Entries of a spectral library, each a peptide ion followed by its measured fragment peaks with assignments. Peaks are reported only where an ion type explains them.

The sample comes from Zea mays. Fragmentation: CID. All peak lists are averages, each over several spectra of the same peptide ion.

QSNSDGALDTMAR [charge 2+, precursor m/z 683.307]
	400.1409|14 = b4-NH3
	478.2352|26 = y4
	515.1656|14 = b5-NH3
	572.1848|36 = b6-NH3
	593.2605|66 = y5
	643.2225|27 = b7-NH3
	674.2952|100 = prec-H2O++
	706.3442|80 = y6
	777.3798|29 = y7
	834.4006|81 = y8
	949.4294|41 = y9
	1036.4613|23 = y10
	1150.5048|23 = y11
ID confidence: confident, 99%

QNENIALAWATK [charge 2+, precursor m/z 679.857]
	469.1614|24 = b4-NH3
	505.2695|20 = y4
	576.3059|40 = y5
	582.2444|26 = b5-NH3
	653.2806|14 = b6-NH3
	670.8424|68 = prec-H2O++
	671.3467|78 = prec-H2O++ M+1
	689.3897|34 = y6
	760.4249|100 = y7
	765.3782|9 = b7-H2O
	836.4072|17 = b8-H2O
	873.5074|20 = y8
	987.5526|19 = y9
	1116.5881|18 = y10
ID confidence: confident, 99%